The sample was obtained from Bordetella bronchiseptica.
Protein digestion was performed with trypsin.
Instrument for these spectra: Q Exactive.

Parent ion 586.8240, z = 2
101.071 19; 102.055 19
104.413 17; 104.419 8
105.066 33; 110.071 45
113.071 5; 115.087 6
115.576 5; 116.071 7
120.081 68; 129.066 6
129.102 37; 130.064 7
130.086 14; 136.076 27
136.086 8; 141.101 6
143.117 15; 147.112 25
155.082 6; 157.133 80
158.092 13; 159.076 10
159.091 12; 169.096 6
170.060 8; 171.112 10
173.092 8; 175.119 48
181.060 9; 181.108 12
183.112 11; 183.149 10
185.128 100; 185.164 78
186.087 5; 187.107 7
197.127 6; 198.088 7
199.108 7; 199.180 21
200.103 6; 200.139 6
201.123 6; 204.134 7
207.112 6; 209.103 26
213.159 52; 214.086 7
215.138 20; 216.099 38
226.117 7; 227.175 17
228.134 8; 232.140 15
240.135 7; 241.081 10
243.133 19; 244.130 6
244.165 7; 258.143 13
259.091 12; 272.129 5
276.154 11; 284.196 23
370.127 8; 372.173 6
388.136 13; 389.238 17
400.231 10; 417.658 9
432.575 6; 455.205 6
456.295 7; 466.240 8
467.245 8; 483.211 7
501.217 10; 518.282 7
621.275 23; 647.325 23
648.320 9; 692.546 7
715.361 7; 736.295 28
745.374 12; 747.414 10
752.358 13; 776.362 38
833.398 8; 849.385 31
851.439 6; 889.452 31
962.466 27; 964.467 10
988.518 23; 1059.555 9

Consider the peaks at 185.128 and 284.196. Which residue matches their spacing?
The interval measures 99.068 and matches valine (V), residue mass 99.068.

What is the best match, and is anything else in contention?
LAVIEEELEK
ID confidence: near certain, 99%
Not ruled out: none close

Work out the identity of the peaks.
147.112 = y1, 276.154 = y2, 389.238 = y3, 518.282 = y4, 647.325 = y5, 776.362 = y6, 889.452 = y7, 988.518 = y8, 1059.555 = y9, 185.128 = b2, 284.196 = b3, 129.102 = y1-H2O, 130.086 = y1-NH3, 258.143 = y2-H2O, 157.133 = a2, 370.127 = int(EEE-H2O), 372.173 = int(IEE), 388.136 = int(EEE), 501.217 = int(IEEE), 102.055 = imm(E)

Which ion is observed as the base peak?
Identity of m/z 185.128: b2 - the first 2 residues (LA), charge 1+.

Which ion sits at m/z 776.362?
Identity of m/z 776.362: y6 - the last 6 residues (EEELEK), charge 1+.

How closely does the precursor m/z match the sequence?
With a calculated m/z of 586.8241, the error comes to -0.1 ppm.